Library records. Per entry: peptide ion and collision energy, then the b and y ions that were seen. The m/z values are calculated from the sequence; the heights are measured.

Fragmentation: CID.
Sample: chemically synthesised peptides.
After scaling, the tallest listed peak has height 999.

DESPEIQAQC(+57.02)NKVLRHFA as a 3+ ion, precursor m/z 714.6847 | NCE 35
(237.123 9) = y2;
(245.077 62) = b2;
(322.187 1) = y5^2;
(332.109 45) = b3;
(374.182 7) = y3;
(429.162 7) = b4;
(435.769 5) = y7^2;
(530.283 17) = y4;
(558.204 17) = b5;
(636.835 42) = y10^2;
(643.367 40) = y5;
(671.288 64) = b6;
(672.354 119) = y11^2;
(700.809 43) = b12^2;
(736.383 144) = y12^2;
(742.436 18) = y6;
(750.343 1) = b13^2;
(792.925 183) = y13^2;
(799.347 14) = b7;
(857.446 67) = y14^2;
(870.384 22) = b8;
(870.531 22) = y7;
(884.936 14) = b15^2;
(905.973 999) = y15^2;
(949.489 572) = y16^2;
(953.465 42) = b16^2;
(984.574 16) = y8;
(998.443 6) = b9;
(1144.604 4) = y9;
(1158.473 3) = b10;
(1272.663 1) = y10;
(1343.700 1) = y11;
(1471.759 1) = y12

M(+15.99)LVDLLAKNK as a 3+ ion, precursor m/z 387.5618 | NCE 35
(131.081 1) = y2^2;
(147.113 8) = y1;
(195.129 4) = y3^2;
(230.648 59) = y4^2;
(261.127 99) = b2;
(261.156 99) = y2;
(287.190 47) = y5^2;
(343.732 406) = y6^2;
(360.195 228) = b3;
(389.251 1) = y3;
(401.245 147) = y7^2;
(450.765 999) = b8^2;
(450.779 999) = y8^2;
(460.288 112) = y4;
(475.222 85) = b4;
(507.321 195) = y9^2;
(507.786 195) = b9^2;
(573.372 20) = y5;
(588.306 40) = b5;
(686.456 4) = y6;
(701.390 8) = b6;
(772.427 6) = b7;
(801.483 3) = y7;
(900.522 3) = b8;
(900.551 3) = y8

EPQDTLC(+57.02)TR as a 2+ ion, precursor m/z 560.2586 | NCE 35
(175.119 52) = y1;
(227.103 10) = b2;
(275.144 21) = y4^2;
(276.167 342) = y2;
(355.161 7) = b3;
(383.182 4) = y6^2;
(436.197 999) = y3;
(447.211 313) = y7^2;
(470.188 8) = b4;
(495.737 26) = y8^2;
(549.281 703) = y4;
(571.236 4) = b5;
(650.329 209) = y5;
(684.320 23) = b6;
(765.356 332) = y6;
(844.351 24) = b7;
(893.415 22) = y7;
(945.398 27) = b8;
(990.467 8) = y8

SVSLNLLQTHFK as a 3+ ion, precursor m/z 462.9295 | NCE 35
(147.113 1) = y1;
(187.108 50) = b2;
(266.648 1) = y4^2;
(274.140 2) = b3;
(294.181 2) = y2;
(330.677 1) = y5^2;
(387.219 2) = y6^2;
(387.224 2) = b4;
(431.240 1) = y3;
(443.761 1) = y7^2;
(500.782 6) = y8^2;
(501.267 7) = b5;
(532.288 3) = y4;
(547.304 1) = b10^2;
(557.324 14) = y9^2;
(600.840 999) = y10^2;
(614.351 2) = b6;
(620.838 1) = b11^2;
(650.375 6) = y11^2;
(660.346 7) = y5;
(727.435 1) = b7;
(773.430 2) = y6;
(855.493 1) = b8;
(886.515 1) = y7;
(1000.557 1) = y8;
(1093.600 1) = b10

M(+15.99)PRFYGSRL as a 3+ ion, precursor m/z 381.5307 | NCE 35
(132.102 168) = y1;
(188.121 8) = y3^2;
(201.102 26) = b3^2;
(216.632 60) = y4^2;
(245.095 249) = b2;
(274.636 54) = b4^2;
(288.203 125) = y2;
(298.164 68) = y5^2;
(356.168 92) = b5^2;
(375.235 140) = y3;
(401.197 12) = b3;
(428.195 8) = b7^2;
(432.257 749) = y4;
(449.748 713) = y7^2;
(498.275 470) = y8^2;
(506.245 999) = b8^2;
(548.265 67) = b4;
(595.320 41) = y5;
(711.328 7) = b5;
(742.388 8) = y6;
(768.350 1) = b6

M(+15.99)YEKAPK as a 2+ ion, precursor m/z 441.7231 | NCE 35
(147.113 318) = y1;
(222.152 27) = y4^2;
(244.166 999) = y2;
(311.106 577) = b2;
(315.203 480) = y3;
(320.144 171) = b5^2;
(368.670 391) = b6^2;
(443.298 23) = y4;
(568.244 752) = b4;
(572.340 820) = y5;
(639.281 668) = b5;
(735.404 340) = y6;
(736.333 418) = b6

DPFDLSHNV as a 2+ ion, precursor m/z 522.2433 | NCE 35
(213.087 177) = b2;
(232.129 91) = y2;
(285.156 9) = y5^2;
(360.155 454) = b3;
(369.188 233) = y3;
(406.682 129) = b7^2;
(416.203 626) = y7^2;
(456.220 798) = y4;
(464.730 696) = y8^2;
(475.182 560) = b4;
(569.304 707) = y5;
(588.266 466) = b5;
(675.298 132) = b6;
(684.331 999) = y6;
(812.357 165) = b7;
(831.400 525) = y7;
(926.400 132) = b8;
(928.452 92) = y8

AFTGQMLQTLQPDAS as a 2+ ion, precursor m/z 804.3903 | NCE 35
(292.114 4) = y3;
(320.160 8) = b3;
(377.182 10) = b4;
(389.167 469) = y4;
(505.241 25) = b5;
(517.225 246) = y5;
(630.309 53) = y6;
(636.281 76) = b6;
(731.357 297) = y7;
(749.365 121) = b7;
(859.416 172) = y8;
(877.424 191) = b8;
(972.500 78) = y9;
(978.471 46) = b9;
(1091.555 380) = b10;
(1103.540 50) = y10;
(1219.614 999) = b11;
(1231.599 11) = y11;
(1288.620 62) = y12;
(1316.667 6) = b12;
(1389.668 14) = y13;
(1431.694 6) = b13;
(1502.731 1) = b14

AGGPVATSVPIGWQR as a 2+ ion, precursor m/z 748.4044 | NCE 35
(283.140 9) = b4;
(303.178 40) = y2;
(382.208 50) = b5;
(428.245 5) = y7^2;
(453.246 123) = b6;
(471.761 7) = y8^2;
(489.257 26) = y3;
(522.285 11) = y9^2;
(546.278 121) = y4;
(554.293 39) = b7;
(607.338 20) = y11^2;
(641.325 65) = b8;
(655.864 108) = y12^2;
(659.362 23) = y5;
(684.375 105) = y13^2;
(712.886 59) = y14^2;
(740.394 155) = b9;
(756.415 999) = y6;
(837.446 22) = b10;
(855.484 159) = y7;
(942.516 215) = y8;
(950.531 68) = b11;
(1007.552 48) = b12;
(1043.563 311) = y9;
(1114.600 119) = y10;
(1193.631 49) = b13;
(1213.669 12) = y11;
(1321.690 26) = b14

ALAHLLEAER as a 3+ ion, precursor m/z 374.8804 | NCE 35
(152.584 1) = y2^2;
(175.119 66) = y1;
(185.128 155) = b2;
(188.103 12) = y3^2;
(197.116 1) = b4^2;
(252.624 8) = y4^2;
(253.658 5) = b5^2;
(256.166 2) = b3;
(304.162 27) = y2;
(309.166 11) = y5^2;
(310.200 83) = b6^2;
(365.708 16) = y6^2;
(375.199 1) = y3;
(393.224 12) = b4;
(410.240 15) = b8^2;
(434.238 21) = y7^2;
(469.756 999) = y8^2;
(474.761 4) = b9^2;
(504.241 153) = y4;
(506.309 34) = b5;
(526.298 145) = y9^2;
(617.325 22) = y5;
(619.393 26) = b6;
(730.409 23) = y6;
(748.435 9) = b7;
(819.472 1) = b8;
(867.468 1) = y7;
(938.505 1) = y8

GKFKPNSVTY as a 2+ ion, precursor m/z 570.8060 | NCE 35
(182.081 122) = y1;
(186.124 129) = b2;
(283.129 579) = y2;
(333.192 154) = b3;
(336.695 5) = b6^2;
(380.211 43) = b7^2;
(382.197 18) = y3;
(429.745 105) = b8^2;
(461.287 325) = b4;
(469.229 12) = y4;
(478.248 4) = y8^2;
(480.269 455) = b9^2;
(542.295 24) = y9^2;
(558.340 12) = b5;
(583.272 15) = y5;
(672.383 51) = b6;
(680.325 490) = y6;
(759.415 72) = b7;
(808.420 150) = y7;
(858.483 999) = b8;
(955.488 402) = y8;
(959.531 117) = b9

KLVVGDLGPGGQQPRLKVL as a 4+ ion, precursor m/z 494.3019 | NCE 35
(171.131 1) = b3^2;
(231.170 1) = y2;
(242.186 1) = b2;
(242.506 1) = y6^3;
(249.176 1) = b5^2;
(285.192 1) = y7^3;
(306.689 2) = b6^2;
(341.255 11) = b3;
(359.265 1) = y3;
(363.231 36) = b7^2;
(363.255 36) = y6^2;
(365.893 1) = y10^3;
(398.244 999) = y11^3;
(417.251 339) = y12^3;
(427.285 3) = y7^2;
(440.269 28) = b9^2;
(440.323 28) = b4;
(454.945 38) = y13^3;
(468.779 12) = b10^2;
(472.349 2) = y4;
(497.290 1) = b11^2;
(497.345 1) = b5;
(512.295 10) = y15^3;
(519.825 44) = y9^2;
(539.314 2) = b16^3;
(545.318 15) = y16^3;
(548.335 51) = y10^2;
(561.319 1) = b12^2;
(578.340 4) = y17^3;
(582.012 1) = b17^3;
(596.862 337) = y11^2;
(612.372 68) = b6;
(616.035 10) = y18^3;
(625.349 131) = b13^2;
(625.372 131) = y12^2;
(628.450 1) = y5;
(681.914 2) = y13^2;
(725.456 69) = b7;
(725.503 69) = y6;
(739.428 1) = y14^2;
(767.939 1) = y15^2;
(782.477 182) = b8;
(808.468 1) = b16^2;
(817.473 2) = y16^2;
(853.562 1) = y7;
(879.530 1) = b9;
(936.551 1) = b10;
(993.573 1) = b11

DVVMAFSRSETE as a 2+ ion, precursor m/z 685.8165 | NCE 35
(215.103 46) = b2;
(249.108 360) = y2;
(314.171 122) = b3;
(378.151 40) = y3;
(428.196 9) = y7^2;
(445.212 83) = b4;
(453.729 21) = b8^2;
(465.183 139) = y4;
(497.245 33) = b9^2;
(516.249 274) = b5;
(529.235 46) = y9^2;
(561.766 67) = b10^2;
(578.769 179) = y10^2;
(612.290 879) = b11^2;
(621.284 205) = y5;
(628.303 29) = y11^2;
(663.317 222) = b6;
(708.316 326) = y6;
(750.349 155) = b7;
(855.384 450) = y7;
(906.450 497) = b8;
(926.421 282) = y8;
(993.482 192) = b9;
(1057.462 218) = y9;
(1122.525 999) = b10;
(1156.530 51) = y10;
(1223.573 264) = b11;
(1255.599 1) = y11

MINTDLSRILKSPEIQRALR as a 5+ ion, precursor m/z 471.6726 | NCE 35
(172.452 343) = y4^3;
(175.119 14) = y1;
(180.124 2) = y3^2;
(215.138 1) = y5^3;
(245.132 495) = b2;
(252.833 5) = y6^3;
(258.174 4) = y4^2;
(288.203 6) = y2;
(322.204 33) = y5^2;
(357.209 335) = y9^3;
(359.175 69) = b3;
(359.240 69) = y3;
(378.746 250) = y6^2;
(399.907 48) = y10^3;
(429.248 6) = b11^3;
(437.602 23) = y11^3;
(443.267 91) = y7^2;
(460.222 19) = b4;
(475.296 19) = y12^3;
(491.793 346) = y8^2;
(515.341 53) = y4;
(522.779 21) = b9^2;
(527.330 95) = y13^3;
(535.309 383) = y9^2;
(571.319 30) = b15^3;
(575.249 85) = b5;
(594.035 200) = y15^3;
(614.005 2) = b16^3;
(632.378 999) = y16^3;
(643.368 23) = b11^2;
(643.400 23) = y5;
(655.899 39) = y11^2;
(666.038 475) = b17^3;
(666.060 475) = y17^3;
(686.884 74) = b12^2;
(688.333 30) = b6;
(689.717 4) = b18^3;
(704.075 231) = y18^3;
(712.441 15) = y12^2;
(727.412 1) = b19^3;
(735.411 19) = b13^2;
(756.484 2) = y6;
(775.365 1) = b7;
(931.467 5) = b8;
(1044.551 16) = b9;
(1157.635 41) = b10